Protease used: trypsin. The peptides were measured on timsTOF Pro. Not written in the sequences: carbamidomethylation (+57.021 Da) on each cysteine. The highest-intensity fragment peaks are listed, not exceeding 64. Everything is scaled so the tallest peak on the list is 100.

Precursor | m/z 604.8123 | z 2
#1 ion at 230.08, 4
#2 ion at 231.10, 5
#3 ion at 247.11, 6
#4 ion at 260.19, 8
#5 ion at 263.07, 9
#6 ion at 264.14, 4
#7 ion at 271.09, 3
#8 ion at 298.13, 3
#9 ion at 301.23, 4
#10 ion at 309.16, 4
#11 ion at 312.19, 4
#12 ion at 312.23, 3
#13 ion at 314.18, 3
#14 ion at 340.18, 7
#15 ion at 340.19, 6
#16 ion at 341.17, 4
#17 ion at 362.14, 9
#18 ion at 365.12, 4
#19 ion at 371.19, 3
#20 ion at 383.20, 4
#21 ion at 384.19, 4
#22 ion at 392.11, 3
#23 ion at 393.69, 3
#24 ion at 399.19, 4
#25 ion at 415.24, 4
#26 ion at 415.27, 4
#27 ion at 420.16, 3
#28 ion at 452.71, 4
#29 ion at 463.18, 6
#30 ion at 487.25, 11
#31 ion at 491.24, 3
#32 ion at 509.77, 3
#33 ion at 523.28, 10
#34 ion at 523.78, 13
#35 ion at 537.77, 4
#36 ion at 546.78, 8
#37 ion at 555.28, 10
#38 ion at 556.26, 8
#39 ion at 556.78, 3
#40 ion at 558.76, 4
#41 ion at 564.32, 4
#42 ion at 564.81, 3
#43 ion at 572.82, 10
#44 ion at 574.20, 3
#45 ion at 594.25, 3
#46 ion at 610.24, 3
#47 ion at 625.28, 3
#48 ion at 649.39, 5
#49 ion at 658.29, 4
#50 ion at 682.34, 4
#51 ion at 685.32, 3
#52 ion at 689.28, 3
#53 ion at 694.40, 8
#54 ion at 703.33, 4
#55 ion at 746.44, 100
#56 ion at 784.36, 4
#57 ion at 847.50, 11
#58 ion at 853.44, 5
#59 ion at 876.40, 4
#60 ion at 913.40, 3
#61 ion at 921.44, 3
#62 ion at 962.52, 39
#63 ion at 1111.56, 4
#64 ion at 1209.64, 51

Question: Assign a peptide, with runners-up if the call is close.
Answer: VM(+15.99)DTPELFLK
Confidence in the match: confident

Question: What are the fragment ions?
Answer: 247.11 (b2); 260.19 (y2); 340.18 (int PEL); 362.14 (b3); 415.24 (y7-H2O²⁺); 463.18 (b4); 487.25 (int PELF); 523.28 (y9-CH4SO²⁺); 523.78 (y9-CH4SO²⁺ iso1); 555.28 (y9²⁺); 625.28 (b6-CH4SO); 649.39 (y5); 689.28 (b6); 746.44 (y6); 784.36 (b7-H2O); 847.50 (y7); 962.52 (y8)